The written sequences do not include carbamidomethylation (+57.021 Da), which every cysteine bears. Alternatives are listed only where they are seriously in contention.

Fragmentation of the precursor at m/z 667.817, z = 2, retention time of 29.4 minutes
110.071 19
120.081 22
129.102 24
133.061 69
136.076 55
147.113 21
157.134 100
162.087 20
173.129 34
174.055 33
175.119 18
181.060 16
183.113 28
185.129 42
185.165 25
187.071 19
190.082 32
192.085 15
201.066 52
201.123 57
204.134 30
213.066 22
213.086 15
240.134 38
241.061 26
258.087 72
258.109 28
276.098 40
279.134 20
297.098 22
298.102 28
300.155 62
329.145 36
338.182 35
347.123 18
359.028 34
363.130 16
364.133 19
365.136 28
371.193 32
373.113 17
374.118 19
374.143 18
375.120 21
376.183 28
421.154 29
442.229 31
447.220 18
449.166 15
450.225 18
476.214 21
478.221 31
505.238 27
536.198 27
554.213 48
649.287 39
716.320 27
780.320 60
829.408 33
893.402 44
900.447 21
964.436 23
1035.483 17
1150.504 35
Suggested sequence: ALDAAIDM[Oxidation]AAGN[Deamidated]GK (prob. 0.95)
PTMs: oxidation on M8 and deamidation on N12
Formula: C54H91N15O22S
Theoretical neutral mass: 1333.6184 Da
Share of listed intensity explained: 34%
Backbone bonds with an ion: 9 of 13
Order not fixed by the main ion series: A1-L2, D7-A9, G11-N12
Identified fragments: 129.10: y1-H2O+, 147.11: y1+, 157.13: a2+, 185.13: b2+, 204.13: y2+, 258.11: int. DAA, 300.16: b3+, 371.19: b4+, 376.18: y4+, 442.23: b5+, 447.22: y5+, 716.32: y8-CH4SO+, 780.32: y8+, 829.41: y9-CH4SO+, 893.40: y9+, 900.45: y10-CH4SO+, 964.44: y10+, 1035.48: y11+, 1150.50: y12+

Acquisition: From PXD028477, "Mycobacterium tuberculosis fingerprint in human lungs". The study covers Homo sapiens and Mycobacterium tuberculosis H37Rv. Experimental condition: material: exhaled breath condensate; extract: total protein, trypsin digest. Proteins were digested with trypsin. Instrument | Q Exactive HF-X.